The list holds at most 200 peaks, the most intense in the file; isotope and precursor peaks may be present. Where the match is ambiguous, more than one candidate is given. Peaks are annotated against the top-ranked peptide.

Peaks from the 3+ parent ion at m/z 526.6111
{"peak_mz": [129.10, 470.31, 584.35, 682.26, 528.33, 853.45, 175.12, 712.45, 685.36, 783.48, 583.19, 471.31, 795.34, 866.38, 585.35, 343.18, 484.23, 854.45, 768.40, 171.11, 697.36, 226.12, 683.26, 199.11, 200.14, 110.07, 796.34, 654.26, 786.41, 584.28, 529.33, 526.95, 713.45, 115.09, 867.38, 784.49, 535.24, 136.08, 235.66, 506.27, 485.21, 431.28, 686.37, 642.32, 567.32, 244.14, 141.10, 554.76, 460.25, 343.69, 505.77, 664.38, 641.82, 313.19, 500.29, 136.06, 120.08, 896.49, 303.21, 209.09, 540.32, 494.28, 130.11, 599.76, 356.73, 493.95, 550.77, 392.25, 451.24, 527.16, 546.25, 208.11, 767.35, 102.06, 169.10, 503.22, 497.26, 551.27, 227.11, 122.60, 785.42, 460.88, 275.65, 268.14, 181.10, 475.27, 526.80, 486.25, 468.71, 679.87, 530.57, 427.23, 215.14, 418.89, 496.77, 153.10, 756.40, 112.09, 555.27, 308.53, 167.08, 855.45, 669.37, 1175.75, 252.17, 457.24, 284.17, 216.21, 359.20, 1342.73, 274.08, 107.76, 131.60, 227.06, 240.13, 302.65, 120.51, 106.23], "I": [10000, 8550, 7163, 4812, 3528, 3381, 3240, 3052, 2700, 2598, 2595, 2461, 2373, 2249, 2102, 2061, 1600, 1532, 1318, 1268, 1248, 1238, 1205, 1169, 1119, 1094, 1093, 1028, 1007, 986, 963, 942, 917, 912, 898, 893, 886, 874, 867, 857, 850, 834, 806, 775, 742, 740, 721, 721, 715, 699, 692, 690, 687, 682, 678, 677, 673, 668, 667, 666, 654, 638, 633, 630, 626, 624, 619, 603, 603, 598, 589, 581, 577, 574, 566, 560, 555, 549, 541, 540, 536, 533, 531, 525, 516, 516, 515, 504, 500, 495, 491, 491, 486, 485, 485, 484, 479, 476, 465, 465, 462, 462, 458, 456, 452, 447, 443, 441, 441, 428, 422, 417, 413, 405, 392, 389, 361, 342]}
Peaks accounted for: 175.12 -> y1; 470.31 -> y4; 235.66 -> y4^2+; 584.35 -> y5; 712.45 -> y6; 356.73 -> y6^2+; 783.48 -> y7; 392.25 -> y7^2+; 244.14 -> b2; 583.19 -> b5; 682.26 -> b6; 795.34 -> b7; 866.38 -> b8; 554.76 -> b10^2+; 567.32 -> y5-NH3; 284.17 -> y5-NH3^2+; 227.11 -> b2-NH3; 485.21 -> b5-H3PO4; 584.28 -> b6-H3PO4; 697.36 -> b7-H3PO4; 768.40 -> b8-H3PO4; 896.49 -> b9-H3PO4; 505.77 -> b10-H3PO4^2+; 546.25 -> b10-NH3^2+; 654.26 -> a6; 767.35 -> a7; 493.95 -> parent-H3PO4^3+; 200.14 -> internal AK; 112.09 -> imm. R-NH3; 471.31 -> y4 13C; 494.28 -> parent-H3PO4^3+ 13C; 506.27 -> b10-H3PO4^2+ 13C; 555.27 -> b10^2+ 13C; 585.35 -> y5 13C; 683.26 -> b6 13C; 713.45 -> y6 13C; 784.49 -> y7 13C; 796.34 -> b7 13C; 867.38 -> b8 13C
Proposed sequence: SRS[Phospho]GDVLAKNPVVR
Probability correct: 90%
Next best: S[Phospho]RSGDVLAKNPVVR, probability 10%
Too few site-determining ions to place the modification firmly.
Mods: phosphorylation on S3; From protein: Proline-rich protein 5 (PRR5, P85299); Position in protein: 238-251; Protein's organism: Homo sapiens; Observed mass: 1576.811 Da; Order not shown by the fragments: S1-R2, S3-D5, P11-V13

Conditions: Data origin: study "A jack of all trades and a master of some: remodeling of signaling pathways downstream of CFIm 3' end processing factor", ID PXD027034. The sample material stems from Homo sapiens. Experimental condition: material: cultured cells (cell line). Tandem mass spectra were obtained on Q Exactive HF.